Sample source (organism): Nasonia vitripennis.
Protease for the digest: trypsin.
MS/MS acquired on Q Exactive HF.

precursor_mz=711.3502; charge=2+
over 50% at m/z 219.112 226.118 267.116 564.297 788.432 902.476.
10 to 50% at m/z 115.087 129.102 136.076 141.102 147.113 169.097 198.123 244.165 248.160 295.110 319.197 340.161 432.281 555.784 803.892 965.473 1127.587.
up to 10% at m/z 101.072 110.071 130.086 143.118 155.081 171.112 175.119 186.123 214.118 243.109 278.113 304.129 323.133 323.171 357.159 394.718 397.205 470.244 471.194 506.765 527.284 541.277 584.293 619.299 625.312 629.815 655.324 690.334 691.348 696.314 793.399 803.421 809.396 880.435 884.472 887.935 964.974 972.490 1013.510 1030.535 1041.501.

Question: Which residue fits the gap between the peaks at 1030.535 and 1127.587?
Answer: A difference of 97.052 is observed; it matches proline (P), residue mass 97.053.

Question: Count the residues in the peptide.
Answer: Residues: 12.

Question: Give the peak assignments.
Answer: 147.113 [y1] | 248.160 [y2] | 319.197 [y3] | 432.281 [y4] | 788.432 [y7] | 394.718 [y7^2+] | 902.476 [y8] | 1030.535 [y9] | 1127.587 [y10] | 564.297 [y10^2+] | 629.815 [y11^2+] | 295.110 [b2] | 129.102 [y1-18] | 130.086 [y1-17] | 884.472 [y8-18] | 1013.510 [y9-17] | 506.765 [y9-18^2+] | 555.784 [y10-17^2+] | 267.116 [a2] | 198.123 [PQ-28 internal] | 226.118 [PQ internal] | 243.109 [QN internal] | 340.161 [PQN internal] | 357.159 [MPQ internal] | 470.244 [PC[+57.0215]VI internal] | 541.277 [PC[+57.0215]VIA internal] | 696.314 [PQNPC[+57.0215]V internal] | 101.072 [immonium Q] | 136.076 [immonium Y]

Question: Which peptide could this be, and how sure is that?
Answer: YMPQNPC[+57.0215]VIATK (confident)

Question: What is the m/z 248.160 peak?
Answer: The annotation at m/z 248.160 is y2, which stands for the last 2 residues (TK), charge 1+.